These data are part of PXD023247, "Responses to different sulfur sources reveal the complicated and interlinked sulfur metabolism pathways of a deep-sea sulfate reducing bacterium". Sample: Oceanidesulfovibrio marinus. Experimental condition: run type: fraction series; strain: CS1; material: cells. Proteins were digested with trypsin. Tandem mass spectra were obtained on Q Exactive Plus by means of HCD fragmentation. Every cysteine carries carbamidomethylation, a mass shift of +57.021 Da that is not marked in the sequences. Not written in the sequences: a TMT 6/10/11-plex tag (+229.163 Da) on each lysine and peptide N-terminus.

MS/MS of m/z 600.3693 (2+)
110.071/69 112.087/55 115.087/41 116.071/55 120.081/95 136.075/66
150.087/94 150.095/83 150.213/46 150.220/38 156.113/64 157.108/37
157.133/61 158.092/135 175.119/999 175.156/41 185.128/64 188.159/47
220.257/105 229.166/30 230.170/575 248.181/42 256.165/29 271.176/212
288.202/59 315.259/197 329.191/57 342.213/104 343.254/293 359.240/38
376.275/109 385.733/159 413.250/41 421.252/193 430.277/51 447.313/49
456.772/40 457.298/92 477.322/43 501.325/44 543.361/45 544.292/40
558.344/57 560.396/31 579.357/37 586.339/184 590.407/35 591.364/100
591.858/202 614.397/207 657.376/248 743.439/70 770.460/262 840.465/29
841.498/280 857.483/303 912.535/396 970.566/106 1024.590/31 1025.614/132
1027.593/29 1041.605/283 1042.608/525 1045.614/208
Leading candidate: LNEALAAIR, 99%
PTMs: only the fixed ones
Monoisotopic mass: 1198.7237 Da
Bond coverage: 8 of 8
Order not fixed by the main ion series: none
Explained peaks:
175.119 y1
288.202 y2
359.240 y3
430.277 y4
543.361 y5
614.397 y6
743.439 y7
857.483 y8
343.254 b1
457.298 b2
586.339 b3
657.376 b4
770.460 b5
841.498 b6
912.535 b7
1025.614 b8
157.108 y1-H2O
158.092 y1-NH3
271.176 y2-NH3
342.213 y3-NH3
413.250 y4-NH3
315.259 a1
558.344 a3
591.364 prec-H2O²⁺
591.858 prec-NH3²⁺
157.133 int. AL-CO
185.128 int. AL
256.165 int. ALA
112.087 imm R-NH3
230.170 whole tag